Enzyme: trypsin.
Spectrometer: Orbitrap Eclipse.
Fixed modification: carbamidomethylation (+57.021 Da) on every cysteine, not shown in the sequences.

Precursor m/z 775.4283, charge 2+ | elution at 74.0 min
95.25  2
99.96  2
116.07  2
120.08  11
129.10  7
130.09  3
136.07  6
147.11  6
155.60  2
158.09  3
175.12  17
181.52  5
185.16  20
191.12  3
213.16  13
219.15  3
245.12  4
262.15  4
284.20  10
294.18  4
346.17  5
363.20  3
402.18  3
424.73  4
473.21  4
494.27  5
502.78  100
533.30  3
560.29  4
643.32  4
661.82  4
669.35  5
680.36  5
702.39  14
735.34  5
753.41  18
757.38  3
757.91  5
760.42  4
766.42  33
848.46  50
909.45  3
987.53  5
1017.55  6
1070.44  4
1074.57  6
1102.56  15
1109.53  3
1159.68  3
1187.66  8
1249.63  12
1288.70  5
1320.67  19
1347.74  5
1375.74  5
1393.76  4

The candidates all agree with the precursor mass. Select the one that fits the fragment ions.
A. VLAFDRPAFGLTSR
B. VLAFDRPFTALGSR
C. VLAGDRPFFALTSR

Best fit: A

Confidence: almost certain, 99%
Peaks accounted for:
ion	m/z
F immonium	120.08
y1-NH3	158.09
y1	175.12
a2	185.16
b2	213.16
y2-NH3	245.12
y2	262.15
b3	284.20
y3-NH3	346.17
y3	363.20
y8 2+	424.73
y9-NH3 2+	494.27
y9 2+	502.78
y5	533.30
y10 2+	560.29
y12 2+	669.35
y6	680.36
b6	702.39
p-H2O 2+	766.42
y8	848.46
y9-NH3	987.53
b9	1017.55
b10	1074.57
y10-NH3	1102.56
b11	1187.66
y11-NH3	1249.63
b12	1288.70
y12-NH3	1320.67
a13	1347.74
b13	1375.74